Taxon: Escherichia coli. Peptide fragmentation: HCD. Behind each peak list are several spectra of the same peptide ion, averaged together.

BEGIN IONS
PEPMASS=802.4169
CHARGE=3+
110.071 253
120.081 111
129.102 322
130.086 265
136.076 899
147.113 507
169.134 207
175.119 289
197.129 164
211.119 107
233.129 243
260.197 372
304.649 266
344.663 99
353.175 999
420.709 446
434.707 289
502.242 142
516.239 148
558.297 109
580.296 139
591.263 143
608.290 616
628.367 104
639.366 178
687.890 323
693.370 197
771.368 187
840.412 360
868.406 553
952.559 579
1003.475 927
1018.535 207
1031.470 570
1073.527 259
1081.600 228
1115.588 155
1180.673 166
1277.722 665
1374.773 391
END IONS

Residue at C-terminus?
K = lysine.

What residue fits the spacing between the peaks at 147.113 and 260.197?
Gap 113.084: leucine or isoleucine (L/I), residue mass 113.084.

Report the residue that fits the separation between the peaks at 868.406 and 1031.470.
For a gap of 163.064, the match is tyrosine (Y), with residue mass 163.063.

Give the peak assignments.
b6++ (353.18); a8 (1003.48); Y immonium (136.08); y12 (1277.72); b5 (608.29); y9 (952.56); b8 (1031.47); b7 (868.41); y1 (147.11); y13 (1374.77); y2 (260.20); a7 (840.41); y13++ (687.89); y1-H2O (129.10); b7++ (434.71); b5++ (304.65); y1-NH3 (130.09); b19++ (1073.53); H immonium (110.07); y10 (1081.60); int(PV-CO) (169.13); y12++ (639.37); y11 (1180.67); int(PV) (197.13); b8++ (516.24); b5-NH3 (591.26); a5 (580.30); b2-NH3 (211.12); y6 (628.37); b6-NH3++ (344.66)

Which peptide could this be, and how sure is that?
- ARHNEPYYPPVEPARPVGDLK: 0.99

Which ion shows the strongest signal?
m/z 353.175 corresponds to b6++, i.e. the first 6 residues (ARHNEP), charge 2+.

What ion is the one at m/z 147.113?
At m/z 147.113: y1, corresponding to the last residue (K), charge 1+.